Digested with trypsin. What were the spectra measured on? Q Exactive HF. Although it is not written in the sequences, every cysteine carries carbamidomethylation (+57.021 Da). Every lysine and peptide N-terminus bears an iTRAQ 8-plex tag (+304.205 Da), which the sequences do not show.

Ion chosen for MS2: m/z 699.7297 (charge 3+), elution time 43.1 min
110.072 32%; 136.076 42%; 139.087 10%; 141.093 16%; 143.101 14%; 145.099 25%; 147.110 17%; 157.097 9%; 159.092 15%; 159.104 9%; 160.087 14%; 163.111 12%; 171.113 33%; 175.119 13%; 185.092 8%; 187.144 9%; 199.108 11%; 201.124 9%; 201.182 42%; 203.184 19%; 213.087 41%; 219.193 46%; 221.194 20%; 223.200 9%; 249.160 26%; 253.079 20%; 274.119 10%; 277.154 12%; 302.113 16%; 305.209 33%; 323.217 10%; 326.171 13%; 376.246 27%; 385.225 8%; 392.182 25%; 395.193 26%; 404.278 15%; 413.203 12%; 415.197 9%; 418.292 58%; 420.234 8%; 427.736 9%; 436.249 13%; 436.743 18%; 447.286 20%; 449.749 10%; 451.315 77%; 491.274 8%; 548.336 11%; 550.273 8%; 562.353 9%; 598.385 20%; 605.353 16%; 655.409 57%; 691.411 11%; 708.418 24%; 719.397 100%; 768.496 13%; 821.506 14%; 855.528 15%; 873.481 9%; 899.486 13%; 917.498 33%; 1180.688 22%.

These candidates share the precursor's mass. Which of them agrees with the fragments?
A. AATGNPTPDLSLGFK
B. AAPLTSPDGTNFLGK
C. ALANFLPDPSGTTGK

Choice A, AATGNPTPDLSLGFK. Matched b and y ions stand at 12 for A, 4 for B and 2 for C.

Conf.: very high, 99%
Fragment annotation:
- 326.171: int(PDL)
- 376.246: b1
- 413.203: int(PDLS)
- 447.286: b2
- 451.315: y1
- 548.336: b3
- 598.385: y2
- 605.353: b4
- 655.409: y3
- 719.397: b5
- 768.496: y4
- 855.528: y5
- 899.486: b7-H2O
- 917.498: b7
- 1180.688: y8